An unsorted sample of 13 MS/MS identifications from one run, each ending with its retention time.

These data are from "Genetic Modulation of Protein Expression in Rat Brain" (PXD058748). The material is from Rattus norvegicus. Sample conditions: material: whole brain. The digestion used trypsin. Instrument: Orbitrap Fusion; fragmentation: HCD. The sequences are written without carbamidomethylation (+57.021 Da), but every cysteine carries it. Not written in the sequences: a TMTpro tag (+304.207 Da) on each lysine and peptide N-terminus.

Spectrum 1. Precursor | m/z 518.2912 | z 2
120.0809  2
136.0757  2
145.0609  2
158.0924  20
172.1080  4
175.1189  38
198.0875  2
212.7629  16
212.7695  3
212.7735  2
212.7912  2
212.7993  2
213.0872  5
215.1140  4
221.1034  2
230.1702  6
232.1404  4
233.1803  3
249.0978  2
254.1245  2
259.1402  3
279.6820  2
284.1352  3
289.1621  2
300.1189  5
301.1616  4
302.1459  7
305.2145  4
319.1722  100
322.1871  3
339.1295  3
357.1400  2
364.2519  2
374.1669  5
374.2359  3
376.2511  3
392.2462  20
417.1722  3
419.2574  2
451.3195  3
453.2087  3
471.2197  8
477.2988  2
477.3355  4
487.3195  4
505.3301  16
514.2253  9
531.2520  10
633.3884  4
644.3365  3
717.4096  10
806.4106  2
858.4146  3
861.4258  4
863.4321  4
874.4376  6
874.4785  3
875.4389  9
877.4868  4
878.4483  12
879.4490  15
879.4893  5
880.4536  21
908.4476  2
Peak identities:
| m/z | ion |
|---|---|
| 145.0609 | int(SG) |
| 158.0924 | y1-NH3 |
| 175.1189 | y1 |
| 213.0872 | int(PD) |
| 215.1140 | y2-NH3 |
| 232.1404 | y2 |
| 300.1189 | int(PDS) |
| 301.1616 | y3-H2O |
| 302.1459 | y3-NH3 |
| 305.2145 | whole tag |
| 319.1722 | y3 |
| 357.1400 | int(PDSG) |
| 364.2519 | a1 |
| 392.2462 | b1 |
| 417.1722 | y4-NH3 |
| 477.3355 | a2 |
| 487.3195 | b2-H2O |
| 505.3301 | b2 |
| 514.2253 | y5-NH3 |
| 531.2520 | y5 |
| 644.3365 | y6 |
| 717.4096 | b4 |
Peptide call: SLPDSGR (90%)
Retention time: 12.7 min

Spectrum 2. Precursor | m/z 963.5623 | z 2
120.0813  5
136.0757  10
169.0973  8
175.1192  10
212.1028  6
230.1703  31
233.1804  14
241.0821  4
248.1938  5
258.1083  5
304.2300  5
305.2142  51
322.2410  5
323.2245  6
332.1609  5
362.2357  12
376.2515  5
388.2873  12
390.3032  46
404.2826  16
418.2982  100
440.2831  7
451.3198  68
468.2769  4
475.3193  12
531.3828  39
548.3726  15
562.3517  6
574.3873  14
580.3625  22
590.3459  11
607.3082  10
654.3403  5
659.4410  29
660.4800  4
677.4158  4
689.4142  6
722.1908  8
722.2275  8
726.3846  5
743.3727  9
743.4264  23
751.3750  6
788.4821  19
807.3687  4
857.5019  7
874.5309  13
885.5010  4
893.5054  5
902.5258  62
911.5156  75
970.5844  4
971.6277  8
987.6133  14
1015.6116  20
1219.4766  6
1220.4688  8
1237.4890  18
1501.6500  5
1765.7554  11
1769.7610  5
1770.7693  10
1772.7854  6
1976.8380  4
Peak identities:
| m/z | ion |
|---|---|
| 136.0757 | Imm-Y |
| 169.0973 | int(PA) |
| 258.1083 | int(QE) |
| 305.2142 | whole tag |
| 332.1609 | int(PAY) |
| 390.3032 | a1 |
| 418.2982 | b1 |
| 451.3198 | y1 |
| 531.3828 | b2 |
| 562.3517 | y2-H2O |
| 580.3625 | y2 |
| 659.4410 | b3 |
| 743.4264 | y3 |
| 788.4821 | b4 |
| 874.5309 | a5 |
| 885.5010 | b5-NH3 |
| 893.5054 | y5-H2O |
| 902.5258 | b5 |
| 911.5156 | y5 |
| 987.6133 | a6 |
| 1015.6116 | b6 |
Peptide call: LLQENIPAYEK (99%)
Retention time: 60.6 min

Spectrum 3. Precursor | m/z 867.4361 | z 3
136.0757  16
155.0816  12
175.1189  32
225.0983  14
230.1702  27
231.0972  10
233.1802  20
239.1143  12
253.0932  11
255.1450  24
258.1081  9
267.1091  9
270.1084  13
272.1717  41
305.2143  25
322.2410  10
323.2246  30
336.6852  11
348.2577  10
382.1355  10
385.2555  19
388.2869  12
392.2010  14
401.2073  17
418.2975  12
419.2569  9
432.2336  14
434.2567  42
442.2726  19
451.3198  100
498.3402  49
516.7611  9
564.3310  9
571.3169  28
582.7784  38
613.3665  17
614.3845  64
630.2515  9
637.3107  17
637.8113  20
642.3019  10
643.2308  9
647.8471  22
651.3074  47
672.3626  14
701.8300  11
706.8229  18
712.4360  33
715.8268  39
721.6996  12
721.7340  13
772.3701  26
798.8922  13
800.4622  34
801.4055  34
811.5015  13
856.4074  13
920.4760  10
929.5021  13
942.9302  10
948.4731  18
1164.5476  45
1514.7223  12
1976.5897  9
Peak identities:
| m/z | ion |
|---|---|
| 136.0757 | Imm-Y |
| 225.0983 | int(DH-CO) |
| 231.0972 | int(TE) |
| 239.1143 | int(HT) |
| 253.0932 | int(DH) |
| 258.1081 | int(QE) |
| 267.1091 | int(HE) |
| 305.2143 | whole tag |
| 336.6852 | b3++ |
| 382.1355 | int(DHE) |
| 392.2010 | b4-H2O++ |
| 401.2073 | b4++ |
| 434.2567 | b1 |
| 451.3198 | y1 |
| 571.3169 | b2 |
| 582.7784 | b7++ |
| 614.3845 | y2 |
| 642.3019 | b8-H2O++ |
| 651.3074 | b8++ |
| 672.3626 | b3 |
| 706.8229 | b9-H2O++ |
| 715.8268 | b9++ |
| 772.3701 | b10++ |
| 800.4622 | y3 |
| 801.4055 | b4 |
| 920.4760 | a5 |
| 929.5021 | y4 |
| 948.4731 | b5 |
| 1164.5476 | b7 |
Peptide call: EHTEFTDHELQEWYK (99%)
Retention time: 50.4 min

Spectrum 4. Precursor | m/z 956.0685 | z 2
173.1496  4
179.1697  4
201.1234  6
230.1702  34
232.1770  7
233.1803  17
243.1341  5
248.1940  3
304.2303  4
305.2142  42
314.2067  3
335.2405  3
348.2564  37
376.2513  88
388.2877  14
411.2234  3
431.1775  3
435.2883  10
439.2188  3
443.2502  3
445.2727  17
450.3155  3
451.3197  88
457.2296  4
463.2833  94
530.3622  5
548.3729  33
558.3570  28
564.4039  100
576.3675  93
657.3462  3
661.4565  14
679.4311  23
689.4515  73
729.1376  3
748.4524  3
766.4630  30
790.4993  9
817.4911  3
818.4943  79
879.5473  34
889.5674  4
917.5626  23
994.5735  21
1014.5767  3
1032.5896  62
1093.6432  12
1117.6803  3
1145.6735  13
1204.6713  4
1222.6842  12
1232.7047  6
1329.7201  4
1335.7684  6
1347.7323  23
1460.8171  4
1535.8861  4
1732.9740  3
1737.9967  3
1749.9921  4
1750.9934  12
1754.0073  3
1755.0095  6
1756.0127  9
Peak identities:
| m/z | ion |
|---|---|
| 201.1234 | int(SL) |
| 243.1341 | int(IE) |
| 305.2142 | whole tag |
| 314.2067 | int(SLI) |
| 348.2564 | a1 |
| 376.2513 | b1 |
| 431.1775 | int(DLSD) |
| 435.2883 | a2 |
| 443.2502 | int(SLIE) |
| 445.2727 | b2-H2O |
| 451.3197 | y1 |
| 457.2296 | int(IEVD) |
| 463.2833 | b2 |
| 548.3729 | a3 |
| 558.3570 | b3-H2O |
| 564.4039 | y2 |
| 576.3675 | b3 |
| 661.4565 | a4 |
| 679.4311 | y3 |
| 689.4515 | b4 |
| 748.4524 | y4-H2O |
| 766.4630 | y4 |
| 790.4993 | a5 |
| 818.4943 | b5 |
| 879.5473 | y5 |
| 889.5674 | a6 |
| 917.5626 | b6 |
| 994.5735 | y6 |
| 1014.5767 | b7-H2O |
| 1032.5896 | b7 |
| 1093.6432 | y7 |
| 1117.6803 | a8 |
| 1145.6735 | b8 |
| 1204.6713 | y8-H2O |
| 1222.6842 | y8 |
| 1232.7047 | b9 |
| 1329.7201 | b10-H2O |
| 1335.7684 | y9 |
| 1347.7323 | b10 |
| 1460.8171 | b11 |
| 1535.8861 | y11 |
Peptide call: ASLIEVDLSDLK (99%)
Retention time: 82.9 min

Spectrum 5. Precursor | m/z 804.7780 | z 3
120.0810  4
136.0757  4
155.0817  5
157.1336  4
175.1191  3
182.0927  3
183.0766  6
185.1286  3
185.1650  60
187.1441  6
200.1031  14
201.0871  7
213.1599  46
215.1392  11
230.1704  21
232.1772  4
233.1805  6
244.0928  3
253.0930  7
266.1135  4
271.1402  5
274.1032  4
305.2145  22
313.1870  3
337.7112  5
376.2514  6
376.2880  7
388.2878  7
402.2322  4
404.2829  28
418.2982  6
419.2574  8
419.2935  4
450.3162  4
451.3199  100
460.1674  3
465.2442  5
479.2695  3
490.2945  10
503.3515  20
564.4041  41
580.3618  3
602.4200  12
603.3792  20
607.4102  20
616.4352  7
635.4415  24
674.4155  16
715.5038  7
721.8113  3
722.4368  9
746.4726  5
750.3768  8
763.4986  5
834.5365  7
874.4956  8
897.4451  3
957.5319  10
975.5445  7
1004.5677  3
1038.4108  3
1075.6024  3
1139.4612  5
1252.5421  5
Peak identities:
| m/z | ion |
|---|---|
| 200.1031 | int(AAG) |
| 244.0928 | int(ADG) |
| 271.1402 | int(QAA) |
| 305.2145 | whole tag |
| 419.2574 | b1 |
| 451.3199 | y1 |
| 490.2945 | b2 |
| 603.3792 | b3 |
| 607.4102 | y3 |
| 674.4155 | b4 |
| 722.4368 | y4 |
| 874.4956 | b6 |
| 957.5319 | b7-H2O |
| 975.5445 | b7 |
| 1004.5677 | y8-CH4SO |
| 1075.6024 | y9-CH4SO |
Peptide call: NALAEATVQAAGM[Oxidation]AADGVK (90%)
Retention time: 59.0 min

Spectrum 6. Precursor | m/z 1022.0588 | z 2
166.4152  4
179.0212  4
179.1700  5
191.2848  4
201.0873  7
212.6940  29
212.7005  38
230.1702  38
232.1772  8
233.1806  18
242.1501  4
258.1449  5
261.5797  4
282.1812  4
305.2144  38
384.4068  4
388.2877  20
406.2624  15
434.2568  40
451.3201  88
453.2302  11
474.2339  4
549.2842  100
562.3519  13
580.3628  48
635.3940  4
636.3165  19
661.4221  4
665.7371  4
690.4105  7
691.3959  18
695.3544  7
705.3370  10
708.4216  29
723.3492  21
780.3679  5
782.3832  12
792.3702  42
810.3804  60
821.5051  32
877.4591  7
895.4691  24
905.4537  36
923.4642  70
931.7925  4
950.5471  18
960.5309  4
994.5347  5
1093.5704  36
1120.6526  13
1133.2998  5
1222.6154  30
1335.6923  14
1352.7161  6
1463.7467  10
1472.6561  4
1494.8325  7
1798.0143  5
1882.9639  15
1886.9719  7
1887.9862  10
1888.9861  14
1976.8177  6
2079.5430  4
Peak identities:
| m/z | ion |
|---|---|
| 201.0873 | int(AE) |
| 242.1501 | int(LQ) |
| 305.2144 | whole tag |
| 406.2624 | a1 |
| 434.2568 | b1 |
| 451.3201 | y1 |
| 549.2842 | b2 |
| 562.3519 | y2-H2O |
| 580.3628 | y2 |
| 636.3165 | b3 |
| 690.4105 | y3-H2O |
| 691.3959 | y3-NH3 |
| 695.3544 | a4 |
| 705.3370 | b4-H2O |
| 708.4216 | y3 |
| 723.3492 | b4 |
| 782.3832 | a5 |
| 792.3702 | b5-H2O |
| 810.3804 | b5 |
| 821.5051 | y4 |
| 895.4691 | a6 |
| 905.4537 | b6-H2O |
| 923.4642 | b6 |
| 950.5471 | y5 |
| 1093.5704 | b8 |
| 1120.6526 | y7 |
| 1222.6154 | b9 |
| 1335.6923 | b10 |
| 1463.7467 | b11 |
| 1494.8325 | y11 |
Peptide call: EDSSSLVAELQEK (99%)
Retention time: 60.1 min

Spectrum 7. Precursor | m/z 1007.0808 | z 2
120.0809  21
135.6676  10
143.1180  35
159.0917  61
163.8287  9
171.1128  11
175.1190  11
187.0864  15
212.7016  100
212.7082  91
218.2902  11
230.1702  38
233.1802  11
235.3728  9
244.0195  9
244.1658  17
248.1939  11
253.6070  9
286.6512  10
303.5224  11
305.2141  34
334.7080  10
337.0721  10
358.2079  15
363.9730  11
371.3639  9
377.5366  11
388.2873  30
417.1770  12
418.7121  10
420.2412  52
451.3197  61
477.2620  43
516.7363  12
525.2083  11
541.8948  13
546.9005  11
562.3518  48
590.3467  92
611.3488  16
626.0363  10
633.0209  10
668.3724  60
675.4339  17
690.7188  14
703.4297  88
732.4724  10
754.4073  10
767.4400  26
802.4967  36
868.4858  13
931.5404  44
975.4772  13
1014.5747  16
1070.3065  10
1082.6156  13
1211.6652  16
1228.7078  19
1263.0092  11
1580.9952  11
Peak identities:
| m/z | ion |
|---|---|
| 143.1180 | int(GL-CO) |
| 171.1128 | int(GL) |
| 305.2141 | whole tag |
| 420.2412 | b1 |
| 451.3197 | y1 |
| 477.2620 | b2 |
| 562.3518 | a3 |
| 590.3467 | b3 |
| 611.3488 | y2 |
| 668.3724 | y3 |
| 675.4339 | a4 |
| 703.4297 | b4 |
| 767.4400 | y4 |
| 802.4967 | b5 |
| 868.4858 | y5 |
| 931.5404 | b6 |
| 1014.5747 | b7-H2O |
| 1082.6156 | y7 |
| 1211.6652 | y8 |
| 1228.7078 | b9-H2O |
Peptide call: DGLIVETLTVGCK (99%)
Retention time: 76.6 min

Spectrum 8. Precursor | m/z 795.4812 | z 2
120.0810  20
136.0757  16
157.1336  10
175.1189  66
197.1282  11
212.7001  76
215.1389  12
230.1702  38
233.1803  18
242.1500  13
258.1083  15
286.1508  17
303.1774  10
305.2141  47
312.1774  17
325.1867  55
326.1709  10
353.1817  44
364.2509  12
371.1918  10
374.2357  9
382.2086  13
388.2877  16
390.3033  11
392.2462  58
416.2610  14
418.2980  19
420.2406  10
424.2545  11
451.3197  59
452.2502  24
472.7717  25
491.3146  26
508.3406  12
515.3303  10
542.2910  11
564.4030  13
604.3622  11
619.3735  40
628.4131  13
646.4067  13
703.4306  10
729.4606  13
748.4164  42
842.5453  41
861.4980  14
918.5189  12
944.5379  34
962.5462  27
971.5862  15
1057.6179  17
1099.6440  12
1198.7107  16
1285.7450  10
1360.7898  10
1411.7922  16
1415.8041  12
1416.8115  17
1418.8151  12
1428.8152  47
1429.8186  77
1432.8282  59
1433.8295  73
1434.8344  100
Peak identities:
| m/z | ion |
|---|---|
| 175.1189 | y1 |
| 286.1508 | y2-NH3 |
| 303.1774 | y2 |
| 305.2141 | whole tag |
| 353.1817 | int(QEL-H2O) |
| 364.2509 | a1 |
| 371.1918 | int(QEL) |
| 392.2462 | b1 |
| 416.2610 | y3 |
| 491.3146 | b2 |
| 515.3303 | y4 |
| 619.3735 | b3 |
| 628.4131 | y5 |
| 729.4606 | y6 |
| 748.4164 | b4 |
| 842.5453 | y7 |
| 861.4980 | b5 |
| 944.5379 | b6-H2O |
| 962.5462 | b6 |
| 971.5862 | y8 |
| 1057.6179 | b7-H2O |
| 1099.6440 | y9 |
| 1198.7107 | y10 |
Peptide call: SVQELTIVLQR (99%)
Retention time: 68.5 min

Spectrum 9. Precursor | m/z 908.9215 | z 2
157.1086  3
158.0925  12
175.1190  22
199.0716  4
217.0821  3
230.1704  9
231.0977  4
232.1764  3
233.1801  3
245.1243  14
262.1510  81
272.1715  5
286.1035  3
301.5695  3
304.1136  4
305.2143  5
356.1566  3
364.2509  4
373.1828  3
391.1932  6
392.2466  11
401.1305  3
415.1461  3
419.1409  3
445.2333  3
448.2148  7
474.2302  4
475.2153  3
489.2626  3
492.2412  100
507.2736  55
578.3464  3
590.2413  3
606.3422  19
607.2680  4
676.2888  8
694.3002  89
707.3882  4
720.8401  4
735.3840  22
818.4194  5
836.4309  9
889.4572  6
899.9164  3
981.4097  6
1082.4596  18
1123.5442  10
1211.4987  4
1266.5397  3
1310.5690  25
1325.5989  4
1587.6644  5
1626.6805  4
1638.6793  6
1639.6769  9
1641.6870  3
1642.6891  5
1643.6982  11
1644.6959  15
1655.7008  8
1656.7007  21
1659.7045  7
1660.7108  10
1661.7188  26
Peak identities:
| m/z | ion |
|---|---|
| 157.1086 | y1-H2O |
| 158.0925 | y1-NH3 |
| 175.1190 | y1 |
| 199.0716 | int(TD-H2O) |
| 217.0821 | int(TD) |
| 231.0977 | int(ET) |
| 245.1243 | y2-NH3 |
| 262.1510 | y2 |
| 286.1035 | int(TDS-H2O) |
| 304.1136 | int(TDS) |
| 305.2143 | whole tag |
| 364.2509 | a1 |
| 373.1828 | y3-H2O |
| 391.1932 | y3 |
| 392.2466 | b1 |
| 419.1409 | int(TDSD) |
| 474.2302 | y4-H2O |
| 475.2153 | y4-NH3 |
| 489.2626 | b2-H2O |
| 492.2412 | y4 |
| 507.2736 | b2 |
| 578.3464 | a3 |
| 590.2413 | y5-NH3 |
| 606.3422 | b3 |
| 607.2680 | y5 |
| 676.2888 | y6-H2O |
| 694.3002 | y6 |
| 707.3882 | a4 |
| 735.3840 | b4 |
| 818.4194 | b5-H2O |
| 836.4309 | b5 |
| 889.4572 | b6-H2O |
| 899.9164 | p-H2O++ |
| 981.4097 | y9 |
| 1082.4596 | y10 |
| 1123.5442 | b8 |
| 1211.4987 | y11 |
| 1310.5690 | y12 |
| 1325.5989 | b10 |
Peptide call: SDVETATDSDTESR (99%)
Retention time: 11.7 min

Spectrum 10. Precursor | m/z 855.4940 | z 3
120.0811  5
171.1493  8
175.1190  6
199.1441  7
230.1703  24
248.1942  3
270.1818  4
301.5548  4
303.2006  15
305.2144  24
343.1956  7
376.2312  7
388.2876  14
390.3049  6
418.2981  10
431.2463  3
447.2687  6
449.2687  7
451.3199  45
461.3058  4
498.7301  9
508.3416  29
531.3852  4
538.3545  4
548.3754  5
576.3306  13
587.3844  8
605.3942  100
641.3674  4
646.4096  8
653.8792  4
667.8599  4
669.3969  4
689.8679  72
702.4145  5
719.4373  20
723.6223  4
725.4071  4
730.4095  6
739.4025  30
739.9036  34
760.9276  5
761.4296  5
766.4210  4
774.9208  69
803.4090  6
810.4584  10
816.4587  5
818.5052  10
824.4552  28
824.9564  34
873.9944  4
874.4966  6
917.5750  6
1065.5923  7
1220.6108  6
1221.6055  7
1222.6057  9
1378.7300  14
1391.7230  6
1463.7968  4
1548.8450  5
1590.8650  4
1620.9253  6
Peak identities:
| m/z | ion |
|---|---|
| 171.1493 | int(VV-CO) |
| 199.1441 | int(VV) |
| 270.1818 | int(VAV) |
| 303.2006 | y3++ |
| 305.2144 | whole tag |
| 451.3199 | y1 |
| 461.3058 | b2 |
| 508.3416 | y2 |
| 576.3306 | b3 |
| 587.3844 | y3-H2O |
| 605.3942 | y3 |
| 689.8679 | b10++ |
| 702.4145 | y4-NH3 |
| 719.4373 | y4 |
| 739.4025 | b11++ |
| 739.9036 | b11++ 13C |
| 774.9208 | b12++ |
| 816.4587 | b5-NH3 |
| 818.5052 | y5 |
| 824.4552 | b13++ |
| 824.9564 | b13++ 13C |
| 873.9944 | b14++ |
| 874.4966 | b14++ 13C |
| 917.5750 | y6 |
| 1378.7300 | b10 |
| 1548.8450 | b12 |
Peptide call: GVDRTPYLGDVAVVVNPGK (99%)
Retention time: 65.1 min

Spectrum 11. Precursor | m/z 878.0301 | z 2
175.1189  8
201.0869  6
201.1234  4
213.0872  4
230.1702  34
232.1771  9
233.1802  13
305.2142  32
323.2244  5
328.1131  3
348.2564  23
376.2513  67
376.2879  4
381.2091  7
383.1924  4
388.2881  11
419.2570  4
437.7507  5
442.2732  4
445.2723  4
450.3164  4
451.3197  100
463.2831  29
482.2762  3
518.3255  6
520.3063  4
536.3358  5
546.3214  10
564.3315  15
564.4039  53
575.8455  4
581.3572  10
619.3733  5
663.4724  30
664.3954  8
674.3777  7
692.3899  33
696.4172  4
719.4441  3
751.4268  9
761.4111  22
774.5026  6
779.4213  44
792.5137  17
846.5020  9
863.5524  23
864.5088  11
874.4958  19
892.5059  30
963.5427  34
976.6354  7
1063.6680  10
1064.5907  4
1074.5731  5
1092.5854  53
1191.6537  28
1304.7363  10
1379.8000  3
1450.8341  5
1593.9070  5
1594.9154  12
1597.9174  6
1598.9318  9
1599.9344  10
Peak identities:
| m/z | ion |
|---|---|
| 201.0869 | int(AE) |
| 201.1234 | int(SL) |
| 305.2142 | whole tag |
| 348.2564 | a1 |
| 376.2513 | b1 |
| 445.2723 | b2-H2O |
| 451.3197 | y1 |
| 463.2831 | b2 |
| 536.3358 | a3 |
| 546.3214 | b3-H2O |
| 564.3315 | b3 |
| 564.4039 | y2 |
| 663.4724 | y3 |
| 664.3954 | a4 |
| 674.3777 | b4-H2O |
| 692.3899 | b4 |
| 751.4268 | a5 |
| 761.4111 | b5-H2O |
| 774.5026 | y4-H2O |
| 779.4213 | b5 |
| 792.5137 | y4 |
| 863.5524 | y5 |
| 864.5088 | a6 |
| 874.4958 | b6-H2O |
| 892.5059 | b6 |
| 963.5427 | b7 |
| 976.6354 | y6 |
| 1063.6680 | y7 |
| 1064.5907 | a8 |
| 1074.5731 | b8-H2O |
| 1092.5854 | b8 |
| 1191.6537 | b9 |
| 1304.7363 | b10 |
| 1379.8000 | y10 |
Peptide call: ASTQSLAEVLK (99%)
Retention time: 60.5 min

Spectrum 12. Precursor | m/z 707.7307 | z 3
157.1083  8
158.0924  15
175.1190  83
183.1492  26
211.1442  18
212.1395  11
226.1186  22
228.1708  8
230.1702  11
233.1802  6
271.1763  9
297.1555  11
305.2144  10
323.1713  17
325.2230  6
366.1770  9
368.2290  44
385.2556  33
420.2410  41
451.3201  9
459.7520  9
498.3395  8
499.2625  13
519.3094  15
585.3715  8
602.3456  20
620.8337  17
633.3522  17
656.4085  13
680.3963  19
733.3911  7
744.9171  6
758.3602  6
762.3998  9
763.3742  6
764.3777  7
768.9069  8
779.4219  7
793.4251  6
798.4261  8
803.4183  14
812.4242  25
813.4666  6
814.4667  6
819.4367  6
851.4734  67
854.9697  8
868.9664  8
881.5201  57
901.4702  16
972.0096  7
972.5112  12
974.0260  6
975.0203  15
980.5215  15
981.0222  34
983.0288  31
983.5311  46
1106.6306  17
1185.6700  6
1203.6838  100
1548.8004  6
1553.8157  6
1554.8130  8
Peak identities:
| m/z | ion |
|---|---|
| 157.1083 | y1-H2O |
| 158.0924 | y1-NH3 |
| 175.1190 | y1 |
| 183.1492 | int(IP-CO) |
| 211.1442 | int(IP) |
| 226.1186 | int(PQ) |
| 271.1763 | y2-NH3 |
| 297.1555 | int(PQA) |
| 305.2144 | whole tag |
| 323.1713 | int(PPQ) |
| 368.2290 | y3-NH3 |
| 385.2556 | y3 |
| 420.2410 | b1 |
| 459.7520 | b5++ |
| 498.3395 | y4 |
| 499.2625 | int(VNER) |
| 519.3094 | b2 |
| 585.3715 | y5 |
| 602.3456 | y11++ |
| 620.8337 | b8++ |
| 633.3522 | b3 |
| 656.4085 | y6 |
| 680.3963 | y12++ |
| 733.3911 | b10++ |
| 744.9171 | y13++ |
| 762.3998 | b4 |
| 768.9069 | b11++ |
| 793.4251 | y14-NH3++ |
| 803.4183 | b12-H2O++ |
| 812.4242 | b12++ |
| 851.4734 | y15++ |
| 868.9664 | b13++ |
| 881.5201 | y8 |
| 901.4702 | b5-NH3 |
| 974.0260 | b15++ |
| 1106.6306 | y10 |
| 1185.6700 | y11-H2O |
| 1203.6838 | y11 |
Peptide call: DVNERPPQPQASIPLR (99%)
Retention time: 37.5 min

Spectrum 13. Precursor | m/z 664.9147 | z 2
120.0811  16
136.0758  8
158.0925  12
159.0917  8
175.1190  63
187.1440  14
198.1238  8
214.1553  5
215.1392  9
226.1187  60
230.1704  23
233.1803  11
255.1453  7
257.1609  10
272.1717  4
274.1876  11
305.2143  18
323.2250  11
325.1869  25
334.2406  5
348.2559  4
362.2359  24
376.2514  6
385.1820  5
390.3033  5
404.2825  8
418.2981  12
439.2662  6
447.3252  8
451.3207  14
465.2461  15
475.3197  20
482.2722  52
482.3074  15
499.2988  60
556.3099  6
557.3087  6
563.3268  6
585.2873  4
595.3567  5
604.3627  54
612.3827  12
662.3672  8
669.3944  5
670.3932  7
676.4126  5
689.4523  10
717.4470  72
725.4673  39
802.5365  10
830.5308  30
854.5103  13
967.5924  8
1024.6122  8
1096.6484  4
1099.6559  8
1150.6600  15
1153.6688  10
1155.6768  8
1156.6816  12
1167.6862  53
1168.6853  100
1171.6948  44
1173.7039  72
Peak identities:
| m/z | ion |
|---|---|
| 158.0925 | y1-NH3 |
| 175.1190 | y1 |
| 198.1238 | int(PQ-CO) |
| 226.1187 | int(PQ) |
| 257.1609 | y2-NH3 |
| 274.1876 | y2 |
| 305.2143 | whole tag |
| 325.1869 | int(PQV) |
| 334.2406 | a1 |
| 362.2359 | b1 |
| 447.3252 | a2 |
| 475.3197 | b2 |
| 482.2722 | y4-NH3 |
| 499.2988 | y4 |
| 595.3567 | y5-NH3 |
| 604.3627 | b3 |
| 612.3827 | y5 |
| 689.4523 | a4 |
| 717.4470 | b4 |
| 725.4673 | y6 |
| 802.5365 | a5 |
| 830.5308 | b5 |
| 854.5103 | y7 |
| 967.5924 | y8 |
Peptide call: GIELIPQVR (99%)
Retention time: 61.2 min